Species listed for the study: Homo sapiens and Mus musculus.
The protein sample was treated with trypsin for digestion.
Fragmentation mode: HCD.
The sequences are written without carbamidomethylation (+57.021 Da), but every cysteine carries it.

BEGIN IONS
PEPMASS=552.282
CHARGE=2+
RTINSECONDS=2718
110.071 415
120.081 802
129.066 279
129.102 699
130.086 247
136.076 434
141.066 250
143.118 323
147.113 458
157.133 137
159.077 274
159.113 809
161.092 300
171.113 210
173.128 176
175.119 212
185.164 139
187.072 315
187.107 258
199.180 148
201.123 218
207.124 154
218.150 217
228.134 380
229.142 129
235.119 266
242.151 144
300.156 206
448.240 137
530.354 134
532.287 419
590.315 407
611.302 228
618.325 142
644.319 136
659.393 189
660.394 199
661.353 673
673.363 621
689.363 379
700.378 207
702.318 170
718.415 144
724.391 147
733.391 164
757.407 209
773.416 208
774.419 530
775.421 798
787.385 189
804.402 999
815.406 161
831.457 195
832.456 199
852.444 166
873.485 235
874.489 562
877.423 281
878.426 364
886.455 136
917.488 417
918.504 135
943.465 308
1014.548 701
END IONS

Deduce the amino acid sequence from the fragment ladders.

The precursor at m/z 552.282, charge 2+, has a neutral mass of 1102.549 Da.

y ions, from the C-terminus, starting at water plus a proton (19.018):
y2 161.092: +142.074 = tentatively A + A
y 673.363: +512.271 = a gap, not read here
y 804.402: +131.039 = M
y 917.488: +113.086 = L/I
What remains between the final y ion and the whole peptide (MH+)? 186.07 = perhaps W, or A + D, or E + G (order unknown)

The b-ion series, read from the N-terminus, with a start of 1.007 (one proton):
b 187.072: +186.065 = perhaps W, or A + D, or E + G (order unknown)
b 300.156: +113.084 = L/I
b 702.318: +402.162 = a gap, not read here
b 815.406: +113.088 = L/I
b 943.465: +128.059 = Q
Step from the last b ion to MH+ less water: 142.08 = tentatively A + A

Joining the ladders at b 702.318 and y 673.363: 271.12 = perhaps D + R (order unknown)

So far the sequence reads (186.065 Da)LM(271.12 Da)LQ(142.074 Da), with masses in place of the unread parts. L stands for leucine or isoleucine, which have the same mass.

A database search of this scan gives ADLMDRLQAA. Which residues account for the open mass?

AD accounts for the 186.065 gap (calc. 186.064).
DR accounts for the 271.12 gap (calc. 271.128).
AA accounts for the 142.074 gap (calc. 142.074).
The peptide's calculated mass is 1102.544 Da.

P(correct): 99%
Marked peaks:
y(2) 161.092
y(6) 673.363
y(7) 804.402
y(8) 917.488
b(2) 187.072
b(3) 300.156
b(6) 702.318
b(7) 815.406
b(8) 943.465
a(2) 159.077